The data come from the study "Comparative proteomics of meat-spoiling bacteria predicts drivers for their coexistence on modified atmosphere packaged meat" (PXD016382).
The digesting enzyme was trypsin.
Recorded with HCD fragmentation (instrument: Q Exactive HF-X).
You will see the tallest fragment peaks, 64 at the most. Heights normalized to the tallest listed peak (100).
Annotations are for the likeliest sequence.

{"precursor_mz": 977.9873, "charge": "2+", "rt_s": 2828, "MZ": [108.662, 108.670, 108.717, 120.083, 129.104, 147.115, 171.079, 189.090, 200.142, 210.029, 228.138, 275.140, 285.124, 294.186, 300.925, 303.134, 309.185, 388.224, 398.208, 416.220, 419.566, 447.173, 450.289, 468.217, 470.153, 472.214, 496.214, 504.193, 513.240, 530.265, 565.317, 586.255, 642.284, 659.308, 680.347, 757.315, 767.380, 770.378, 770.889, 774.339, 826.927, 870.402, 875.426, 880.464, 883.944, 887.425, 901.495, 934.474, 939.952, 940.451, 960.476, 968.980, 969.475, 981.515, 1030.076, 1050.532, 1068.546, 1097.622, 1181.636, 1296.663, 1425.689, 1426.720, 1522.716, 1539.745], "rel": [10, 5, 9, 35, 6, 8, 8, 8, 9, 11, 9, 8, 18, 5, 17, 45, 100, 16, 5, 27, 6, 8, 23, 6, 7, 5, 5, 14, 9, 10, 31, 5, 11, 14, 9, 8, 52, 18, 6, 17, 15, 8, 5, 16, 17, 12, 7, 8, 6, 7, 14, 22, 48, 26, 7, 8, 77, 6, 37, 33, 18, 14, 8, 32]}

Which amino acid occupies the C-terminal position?
Residue: lysine (K).

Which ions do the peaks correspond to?
* 147.115 = y1
* 294.186 = y2
* 450.289 = y3
* 565.317 = y4
* 680.347 = y5
* 767.380 = y6
* 880.464 = y7
* 981.515 = y8
* 1068.546 = y9
* 1181.636 = y10
* 1296.663 = y11
* 1539.745 = y13
* 770.378 = y13^2
* 826.927 = y14^2
* 883.944 = y15^2
* 934.474 = y16^2
* 189.090 = b2
* 303.134 = b3
* 416.220 = b4
* 530.265 = b5
* 659.308 = b6
* 774.339 = b7
* 887.425 = b8
* 129.104 = y1-H2O
* 1050.532 = y9-H2O
* 1522.716 = y13-NH3
* 875.426 = y15-NH3^2
* 171.079 = b2-H2O
* 285.124 = b3-H2O
* 398.208 = b4-H2O
* 513.240 = b5-NH3
* 642.284 = b6-NH3
* 757.315 = b7-NH3
* 870.402 = b8-NH3
* 275.140 = a3
* 388.224 = a4
* 968.980 = parent-H2O^2
* 969.475 = parent-NH3^2
* 200.142 = int NL-CO
* 228.138 = int NL
* 472.214 = int LNED
* 120.083 = imm(F)

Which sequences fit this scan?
{"STNLNEDISTISDDRFK": "very strong"}

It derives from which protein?
Cytosine-specific methyltransferase (sau3AIM, A0A2X0R2F6, Brochothrix thermosphacta), residues 58 to 74; number of other genes with the same peptide: 1.

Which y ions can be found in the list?
y1, y2, y3, y4, y5, y6, y7, y8, y9, y10, y11, y13, y14, y15 and y16.